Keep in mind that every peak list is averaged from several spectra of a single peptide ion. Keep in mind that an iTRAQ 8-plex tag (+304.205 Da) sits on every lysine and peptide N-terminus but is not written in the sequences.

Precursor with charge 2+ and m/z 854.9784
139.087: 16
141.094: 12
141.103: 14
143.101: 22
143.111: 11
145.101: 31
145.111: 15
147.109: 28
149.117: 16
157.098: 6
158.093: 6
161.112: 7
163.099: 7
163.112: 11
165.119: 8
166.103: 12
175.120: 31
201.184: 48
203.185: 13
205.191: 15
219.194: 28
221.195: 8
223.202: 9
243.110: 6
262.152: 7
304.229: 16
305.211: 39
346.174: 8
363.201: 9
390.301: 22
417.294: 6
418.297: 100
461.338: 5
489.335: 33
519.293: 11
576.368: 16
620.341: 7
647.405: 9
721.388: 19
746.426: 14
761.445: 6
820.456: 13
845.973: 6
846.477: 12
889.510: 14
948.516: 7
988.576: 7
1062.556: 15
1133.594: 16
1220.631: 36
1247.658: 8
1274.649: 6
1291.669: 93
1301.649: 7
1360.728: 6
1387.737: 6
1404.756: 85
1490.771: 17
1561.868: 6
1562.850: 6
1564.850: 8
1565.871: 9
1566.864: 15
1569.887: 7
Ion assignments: {"157.098": "int GV", "158.093": "y_1-NH3", "175.120": "y_1", "243.110": "int NQ", "262.152": "y_2", "305.211": "whole tag", "346.174": "y_3-NH3", "363.201": "y_3", "390.301": "a_1", "418.297": "b_1", "461.338": "a_2", "489.335": "b_2", "519.293": "y_5", "576.368": "b_3", "620.341": "y_6", "647.405": "b_4", "721.388": "y_7", "761.445": "b_5", "820.456": "y_8", "845.973": "precursor-H2O 2+", "846.477": "precursor-NH3 2+", "889.510": "b_6", "948.516": "y_9", "988.576": "b_7", "1062.556": "y_10", "1133.594": "y_11", "1220.631": "y_12", "1274.649": "y_13-NH3", "1291.669": "y_13"}
Top candidate: IASANQVTTGVTSR
Est. probability: 0.99
Modifications: only the fixed ones; Molecular formula: C64[13C]7H125N22[15N]O25; Calculated mass: 1707.9422 Da; Protein match: LPS-assembly protein LptD (lptD, P31554); Protein positions: 552-565; Residues the ladder does not order: G10-V11

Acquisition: The origin of the sample is Escherichia coli. Fragmentation method: HCD.